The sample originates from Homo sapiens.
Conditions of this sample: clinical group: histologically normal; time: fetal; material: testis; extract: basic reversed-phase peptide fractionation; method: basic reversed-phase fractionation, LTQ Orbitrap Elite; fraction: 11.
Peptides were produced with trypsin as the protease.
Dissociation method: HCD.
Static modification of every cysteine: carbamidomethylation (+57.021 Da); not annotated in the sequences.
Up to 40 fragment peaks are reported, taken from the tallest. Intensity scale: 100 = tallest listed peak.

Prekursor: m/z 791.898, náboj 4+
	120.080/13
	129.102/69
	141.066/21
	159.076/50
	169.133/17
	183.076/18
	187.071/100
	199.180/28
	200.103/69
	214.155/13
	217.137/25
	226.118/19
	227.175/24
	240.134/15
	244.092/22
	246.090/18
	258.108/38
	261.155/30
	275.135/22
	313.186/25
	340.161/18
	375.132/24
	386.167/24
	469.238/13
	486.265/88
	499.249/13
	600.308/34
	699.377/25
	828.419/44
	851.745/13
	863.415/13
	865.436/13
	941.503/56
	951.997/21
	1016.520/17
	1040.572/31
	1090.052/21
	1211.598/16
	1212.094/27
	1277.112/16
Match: GEAQLLMNEFESAKGDFEKVLEVNPQNK (confidence 99%)
Chemical formula: C138H218N36O47S
Monoisotopic mass: 3163.5496 Da
Bond coverage: 16 of 27
Protein match: Peptidyl-prolyl cis-trans isomerase FKBP5 (FKBP5, Q13451)
Residues: 358-385
Precursor neutral mass: 3163.563 Da
Fragment ions:
mz,ion
187.07,b2
486.27,y4
129.10,y1-H2O
200.10,AQ internal
941.50,y8
159.08,a2
828.42,y7
258.11,b3
600.31,y5
1040.57,y9
261.16,y2
199.18,LL-CO internal
1212.09,y21++ iso1
699.38,y6
313.19,AQL internal
227.18,LL internal
386.17,b4
375.13,MNE internal
244.09,NE internal
952.00,y17++
1090.05,y19++
226.12,PQ internal
340.16,NPQ internal
246.09,MN internal
1016.52,y18++
1211.60,y21++
1277.11,y22++
851.75,y22+++
499.25,b5
469.24,y4-NH3
120.08,imm. F